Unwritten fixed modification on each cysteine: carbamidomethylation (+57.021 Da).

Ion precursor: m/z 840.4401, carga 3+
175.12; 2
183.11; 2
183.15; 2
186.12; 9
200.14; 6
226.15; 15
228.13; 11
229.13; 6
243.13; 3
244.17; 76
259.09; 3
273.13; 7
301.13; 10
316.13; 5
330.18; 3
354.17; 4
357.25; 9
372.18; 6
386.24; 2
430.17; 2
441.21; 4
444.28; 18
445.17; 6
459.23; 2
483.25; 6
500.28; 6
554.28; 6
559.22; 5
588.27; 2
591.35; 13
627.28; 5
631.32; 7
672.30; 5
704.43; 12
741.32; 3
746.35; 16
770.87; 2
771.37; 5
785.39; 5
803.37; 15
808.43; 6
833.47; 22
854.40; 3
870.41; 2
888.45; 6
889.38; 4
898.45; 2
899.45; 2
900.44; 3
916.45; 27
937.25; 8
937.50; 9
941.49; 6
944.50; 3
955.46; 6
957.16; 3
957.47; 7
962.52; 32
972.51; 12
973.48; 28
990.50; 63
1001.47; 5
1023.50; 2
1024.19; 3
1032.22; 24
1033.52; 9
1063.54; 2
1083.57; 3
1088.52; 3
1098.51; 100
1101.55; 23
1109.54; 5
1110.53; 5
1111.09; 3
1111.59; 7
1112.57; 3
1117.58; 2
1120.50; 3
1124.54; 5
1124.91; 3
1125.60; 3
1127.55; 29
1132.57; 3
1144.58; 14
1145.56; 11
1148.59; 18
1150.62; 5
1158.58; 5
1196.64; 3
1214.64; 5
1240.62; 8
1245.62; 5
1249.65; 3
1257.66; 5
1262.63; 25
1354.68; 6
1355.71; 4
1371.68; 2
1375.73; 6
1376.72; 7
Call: KGSINMDGLGK[Carbamyl]INWEELFSLPK (90%)
PTMs: carbamylation on K11; Calculated monoisotopic mass: 2518.2890 Da; Error: +3.8 ppm; Share of listed intensity explained: 55%; From protein: phosphoenolpyruvate carboxykinase (GTP) (DPMN_174514, A0A9D4E6I1); Position in protein: 582-603
Peak labels:
| m/z | ion |
|---|---|
| 186.12 | b2 |
| 200.14 | int(IN-CO) |
| 226.15 | y2-H2O |
| 228.13 | int(IN) |
| 229.13 | int(GK[Carbamyl]) |
| 243.13 | int(EL) |
| 244.17 | y2 |
| 259.09 | int(EE) |
| 273.13 | int(NW-CO) |
| 301.13 | int(NW) |
| 316.13 | int(WE) |
| 357.25 | y3 |
| 386.24 | b4 |
| 430.17 | int(NWE) |
| 444.28 | y4 |
| 445.17 | int(WEE) |
| 483.25 | b5-NH3 |
| 500.28 | b5 |
| 559.22 | int(NWEE) |
| 591.35 | y5 |
| 631.32 | b6 |
| 704.43 | y6 |
| 746.35 | b7 |
| 770.87 | b14-NH3(2+) |
| 803.37 | b8 |
| 833.47 | y7 |
| 898.45 | b9-H2O |
| 899.45 | b9-H2O isotope |
| 916.45 | b9 |
| 944.50 | y8-H2O |
| 955.46 | b10-H2O |
| 962.52 | y8 |
| 973.48 | b10 |
| 1127.55 | b11-NH3 |
| 1144.58 | b11 |
| 1148.59 | y9 |
| 1158.58 | y20-H2O(2+) |
| 1240.62 | b12-NH3 |
| 1245.62 | y10-NH3 |
| 1257.66 | b12 |
| 1262.63 | y10 |
| 1354.68 | b13-NH3 |
| 1371.68 | b13 |
| 1375.73 | y11 |
| 1376.72 | y11 isotope |

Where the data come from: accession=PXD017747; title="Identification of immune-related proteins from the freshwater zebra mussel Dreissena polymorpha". The sample was sourced from Dreissena polymorpha. enzyme=trypsin. Instrument for these spectra: Q Exactive HF.